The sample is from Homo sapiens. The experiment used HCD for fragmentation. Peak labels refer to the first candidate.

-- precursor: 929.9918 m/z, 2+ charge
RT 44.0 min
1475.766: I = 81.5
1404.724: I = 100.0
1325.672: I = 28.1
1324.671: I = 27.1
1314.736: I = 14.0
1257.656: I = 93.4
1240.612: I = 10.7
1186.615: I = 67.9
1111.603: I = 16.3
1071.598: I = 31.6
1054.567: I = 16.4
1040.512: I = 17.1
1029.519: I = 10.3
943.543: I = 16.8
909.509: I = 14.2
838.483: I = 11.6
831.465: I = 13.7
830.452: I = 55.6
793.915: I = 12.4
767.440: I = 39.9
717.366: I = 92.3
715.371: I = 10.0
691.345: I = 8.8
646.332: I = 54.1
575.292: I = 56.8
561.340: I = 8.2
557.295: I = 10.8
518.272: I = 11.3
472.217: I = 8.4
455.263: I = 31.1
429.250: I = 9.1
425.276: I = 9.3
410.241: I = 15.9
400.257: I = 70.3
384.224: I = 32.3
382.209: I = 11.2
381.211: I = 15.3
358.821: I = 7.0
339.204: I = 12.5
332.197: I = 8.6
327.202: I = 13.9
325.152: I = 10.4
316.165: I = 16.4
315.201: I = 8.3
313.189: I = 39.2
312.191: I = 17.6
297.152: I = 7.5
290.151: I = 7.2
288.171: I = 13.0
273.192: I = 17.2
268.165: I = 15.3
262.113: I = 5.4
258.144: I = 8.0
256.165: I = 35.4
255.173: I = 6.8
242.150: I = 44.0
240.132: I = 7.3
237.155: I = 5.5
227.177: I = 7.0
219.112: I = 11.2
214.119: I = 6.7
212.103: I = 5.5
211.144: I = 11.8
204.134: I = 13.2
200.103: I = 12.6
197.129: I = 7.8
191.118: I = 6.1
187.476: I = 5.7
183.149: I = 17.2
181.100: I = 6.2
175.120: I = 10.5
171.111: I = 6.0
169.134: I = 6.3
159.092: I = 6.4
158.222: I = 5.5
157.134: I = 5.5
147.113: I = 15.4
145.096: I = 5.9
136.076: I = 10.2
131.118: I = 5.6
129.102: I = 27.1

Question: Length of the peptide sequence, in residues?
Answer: Residues: 18.

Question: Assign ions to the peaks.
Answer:
m/z 147.11: y1
m/z 381.21: y3
m/z 518.27: y4
m/z 575.29: y5
m/z 646.33: y6
m/z 717.37: y7
m/z 830.45: y8
m/z 943.54: y9
m/z 1071.60: y10
m/z 1186.62: y11
m/z 1257.66: y12
m/z 1404.72: y13
m/z 1475.77: y14
m/z 256.17: b3
m/z 384.22: b4
m/z 455.26: b5
m/z 129.10: y1-H2O
m/z 1054.57: y10-NH3
m/z 191.12: internal AF-CO
m/z 200.10: internal QA
m/z 219.11: internal AF
m/z 227.18: internal LI
m/z 242.15: internal LQ
m/z 290.15: internal AFA
m/z 313.19: internal ALQ
m/z 136.08: Imm-Y

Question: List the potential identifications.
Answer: AALQAFADQLIAAGHYAK
Confidence: almost certain, 99%
Next best: none in contention

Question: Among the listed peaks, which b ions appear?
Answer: b3, b4 and b5.